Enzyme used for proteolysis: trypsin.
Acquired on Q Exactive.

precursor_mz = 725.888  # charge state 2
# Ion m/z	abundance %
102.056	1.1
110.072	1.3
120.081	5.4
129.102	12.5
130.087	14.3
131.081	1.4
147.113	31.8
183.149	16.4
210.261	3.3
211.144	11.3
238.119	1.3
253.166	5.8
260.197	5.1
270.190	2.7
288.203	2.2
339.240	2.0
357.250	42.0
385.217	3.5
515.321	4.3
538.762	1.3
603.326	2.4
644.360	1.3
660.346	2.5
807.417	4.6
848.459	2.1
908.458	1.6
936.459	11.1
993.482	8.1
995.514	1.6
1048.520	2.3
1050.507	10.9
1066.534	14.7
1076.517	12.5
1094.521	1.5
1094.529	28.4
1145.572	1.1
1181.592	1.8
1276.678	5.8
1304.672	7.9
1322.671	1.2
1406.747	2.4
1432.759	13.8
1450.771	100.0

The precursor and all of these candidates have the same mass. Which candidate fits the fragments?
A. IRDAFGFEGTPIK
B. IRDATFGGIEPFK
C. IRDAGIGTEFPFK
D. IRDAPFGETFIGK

A, peptide IRDAFGFEGTPIK. Count of matched b and y ions: 17 for A, 6 for B, 6 for C and 6 for D.

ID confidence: very strong, 99%
Matched peaks:
imm E 102.06
imm F 120.08
y1-18 129.10
y1-17 130.09
y1 147.11
PI-28 internal 183.15
PI internal 211.14
b2-17 253.17
y2 260.20
b2 270.19
y3-18 339.24
y3 357.25
b3 385.22
y5 515.32
b10-18^2+ 538.76
b5 603.33
y6 644.36
b6 660.35
b7 807.42
y8 848.46
a8 908.46
b8 936.46
b9 993.48
y9 995.51
a10 1066.53
b10-18 1076.52
b10 1094.53
y11 1181.59
a12 1276.68
b12 1304.67
precursor 1450.77